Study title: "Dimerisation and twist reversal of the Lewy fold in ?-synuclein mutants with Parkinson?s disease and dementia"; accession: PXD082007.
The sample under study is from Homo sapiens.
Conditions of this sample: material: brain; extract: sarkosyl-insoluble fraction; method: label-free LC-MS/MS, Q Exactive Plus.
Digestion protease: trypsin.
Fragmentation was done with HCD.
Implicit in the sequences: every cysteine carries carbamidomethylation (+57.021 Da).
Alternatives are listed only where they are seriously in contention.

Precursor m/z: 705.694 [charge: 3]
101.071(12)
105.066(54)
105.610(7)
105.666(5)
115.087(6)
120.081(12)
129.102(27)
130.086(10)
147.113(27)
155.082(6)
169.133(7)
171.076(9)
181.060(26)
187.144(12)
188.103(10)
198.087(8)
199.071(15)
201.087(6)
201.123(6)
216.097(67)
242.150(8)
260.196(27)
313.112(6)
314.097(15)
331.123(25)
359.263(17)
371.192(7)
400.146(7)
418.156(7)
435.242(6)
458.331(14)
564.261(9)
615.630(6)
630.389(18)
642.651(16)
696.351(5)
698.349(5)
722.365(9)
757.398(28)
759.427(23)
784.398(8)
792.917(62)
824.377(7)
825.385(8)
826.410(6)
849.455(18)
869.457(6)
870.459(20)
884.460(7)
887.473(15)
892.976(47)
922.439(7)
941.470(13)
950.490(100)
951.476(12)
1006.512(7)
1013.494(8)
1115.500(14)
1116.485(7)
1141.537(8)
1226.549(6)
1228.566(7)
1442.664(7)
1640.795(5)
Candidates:
1) SQDSLAARDGNIQEGDVVLK: 0.99
Modified residues: none; Calculated monoisotopic mass: 2114.0604 Da; Share of listed intensity explained: 67%; Source protein: Tight junction protein 1 (TJP1, Q07157); Protein's organism: Homo sapiens
Fragment matches:
- 147.113: y1
- 260.196: y2
- 359.263: y3
- 458.331: y4
- 759.427: y7
- 887.473: y8
- 757.398: y14^2+
- 792.917: y15^2+
- 849.455: y16^2+
- 892.976: y17^2+
- 950.490: y18^2+
- 216.097: b2
- 331.123: b3
- 418.156: b4
- 1115.500: b11
- 129.102: y1-18
- 130.086: y1-17
- 870.459: y8-17
- 435.242: y8-18^2+
- 784.398: y15-17^2+
- 884.460: y17-17^2+
- 198.087: b2-18
- 199.071: b2-17
- 313.112: b3-18
- 314.097: b3-17
- 400.146: b4-18
- 188.103: a2
- 201.123: internal SL
- 242.150: internal IQ
- 371.192: internal IQE
- 101.071: Q immonium